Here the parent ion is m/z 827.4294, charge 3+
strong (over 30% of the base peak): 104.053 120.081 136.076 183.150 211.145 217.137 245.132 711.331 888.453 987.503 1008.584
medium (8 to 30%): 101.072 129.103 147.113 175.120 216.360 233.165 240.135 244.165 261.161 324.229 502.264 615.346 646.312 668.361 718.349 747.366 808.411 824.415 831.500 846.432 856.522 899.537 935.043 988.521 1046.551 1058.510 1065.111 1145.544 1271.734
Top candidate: MLFPILLQTMFSAYLGSEQYK [90%]
Molecular formula: C117H178N24O31S2; Theoretical neutral mass: 2479.2531 Da; Measured neutral mass: 2479.266 Da
Fragment ions: y1 +K at 147.113, y6 at 711.331, y7 +L at 824.415, y9 +AY at 1058.510, y10 +S at 1145.544, b2 +ML at 245.132, y1-H2O at 129.103, y17-H2O 2+ at 987.503, a2 at 217.137, PI-CO internal at 183.150, PI internal at 211.145, LF-CO internal at 233.165, LF internal at 261.161, PIL internal at 324.229, immonium Q at 101.072, immonium M at 104.053, immonium F at 120.081, immonium Y at 136.076

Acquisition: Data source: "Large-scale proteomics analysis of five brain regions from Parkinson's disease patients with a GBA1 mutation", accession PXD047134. Sample: Homo sapiens. Recorded for this sample: material: brain tissue; clinical group: idiopathic Parkinson's disease. The proteins had been digested by trypsin. For these measurements the instrument was Q Exactive HF and fragmentation was done by HCD.